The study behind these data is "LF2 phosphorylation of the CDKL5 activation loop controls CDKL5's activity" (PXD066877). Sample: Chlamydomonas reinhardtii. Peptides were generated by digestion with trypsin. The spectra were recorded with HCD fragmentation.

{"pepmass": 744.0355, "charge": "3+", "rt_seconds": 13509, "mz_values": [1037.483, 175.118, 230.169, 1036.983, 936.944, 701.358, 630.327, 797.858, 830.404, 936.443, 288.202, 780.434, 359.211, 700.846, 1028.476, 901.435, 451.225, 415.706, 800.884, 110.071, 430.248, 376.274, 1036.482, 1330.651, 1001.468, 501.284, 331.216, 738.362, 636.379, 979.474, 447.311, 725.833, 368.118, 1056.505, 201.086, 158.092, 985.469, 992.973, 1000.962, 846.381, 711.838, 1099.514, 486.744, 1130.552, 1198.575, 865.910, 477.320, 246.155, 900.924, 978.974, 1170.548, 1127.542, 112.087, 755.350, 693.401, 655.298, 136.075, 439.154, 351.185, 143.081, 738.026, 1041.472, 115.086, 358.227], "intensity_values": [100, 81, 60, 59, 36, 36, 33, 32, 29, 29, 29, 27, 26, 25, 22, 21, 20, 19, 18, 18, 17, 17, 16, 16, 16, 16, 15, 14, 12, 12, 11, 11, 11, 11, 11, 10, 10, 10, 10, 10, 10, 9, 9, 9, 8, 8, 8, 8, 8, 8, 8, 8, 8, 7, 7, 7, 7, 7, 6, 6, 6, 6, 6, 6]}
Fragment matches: 175.118 (y1), 246.155 (y2), 636.379 (y6), 693.401 (y7), 780.434 (y8), 700.846 (y16(2+)), 800.884 (y18(2+)), 900.924 (y20(2+)), 936.443 (y21(2+)), 359.211 (b1), 430.248 (b2), 501.284 (b3), 630.327 (b4), 701.358 (b5), 830.404 (b6), 901.435 (b7), 158.092 (y1-NH3), 1028.476 (y11-NH3), 1099.514 (y12-NH3), 1170.548 (y13-NH3), 331.216 (a1), 738.026 (p-H2O(3+)), 738.362 (p-NH3(3+)), 115.086 (internal AA-CO), 143.081 (internal AA), 201.086 (internal AE), 112.087 (Imm-R-NH3), 230.169 (whole tag), 936.944 (y21(2+)+i)
Plausible peptides:
#1 [TMT6plex]-EAAEAEAAAAAGGESGPPPVAR plus a sodium ion in place of a proton (+21.982 Da), site not determined | good